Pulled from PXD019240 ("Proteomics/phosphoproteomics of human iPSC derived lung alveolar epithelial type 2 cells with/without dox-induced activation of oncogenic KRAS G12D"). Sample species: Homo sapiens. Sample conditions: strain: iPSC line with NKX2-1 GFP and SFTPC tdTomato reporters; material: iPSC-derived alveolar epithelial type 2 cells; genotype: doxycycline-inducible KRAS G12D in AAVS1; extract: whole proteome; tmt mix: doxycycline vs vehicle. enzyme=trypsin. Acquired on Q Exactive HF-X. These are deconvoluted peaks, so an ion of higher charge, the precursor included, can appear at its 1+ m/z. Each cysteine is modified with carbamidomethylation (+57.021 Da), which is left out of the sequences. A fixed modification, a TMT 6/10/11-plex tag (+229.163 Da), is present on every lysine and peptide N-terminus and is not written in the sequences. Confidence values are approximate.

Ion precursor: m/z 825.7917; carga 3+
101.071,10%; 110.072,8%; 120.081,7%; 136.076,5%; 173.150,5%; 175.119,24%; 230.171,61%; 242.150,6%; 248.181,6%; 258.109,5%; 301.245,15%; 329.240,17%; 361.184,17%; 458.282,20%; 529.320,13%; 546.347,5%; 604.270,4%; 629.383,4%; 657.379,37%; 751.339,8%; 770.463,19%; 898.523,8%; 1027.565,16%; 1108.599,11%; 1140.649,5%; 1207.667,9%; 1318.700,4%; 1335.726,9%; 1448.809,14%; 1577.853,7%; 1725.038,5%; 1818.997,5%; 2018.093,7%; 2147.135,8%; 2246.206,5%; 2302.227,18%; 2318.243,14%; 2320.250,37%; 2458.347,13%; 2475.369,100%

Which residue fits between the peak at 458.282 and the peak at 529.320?
A residue mass of 71.037, that of alanine (A), matches the observed gap of 71.038.

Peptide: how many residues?
It contains 17 residues.

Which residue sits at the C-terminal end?
The residue is arginine (R).

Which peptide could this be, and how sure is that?
VEAQLQELQVKFNEGER
Assignment confidence: high, 99%
Other possibilities: n/a

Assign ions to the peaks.
175.119 is y1, 361.184 is y3, 604.270 is y5, 751.339 is y6, 1108.599 is y7, 1207.667 is y8, 1335.726 is y9, 1448.809 is y10, 1577.853 is y11, 1818.997 is y13, 2018.093 is y15, 2147.135 is y16, 329.240 is b1, 458.282 is b2, 529.320 is b3, 657.379 is b4, 770.463 is b5, 898.523 is b6, 1027.565 is b7, 1140.649 is b8, 1725.038 is b11, 1318.700 is y9-17, 301.245 is a1, 629.383 is a4, 2475.369 is precursor, 242.150 is internal-QL, 258.109 is internal-QE, 101.071 is immonium Q, 120.081 is immonium F, 230.171 is whole tag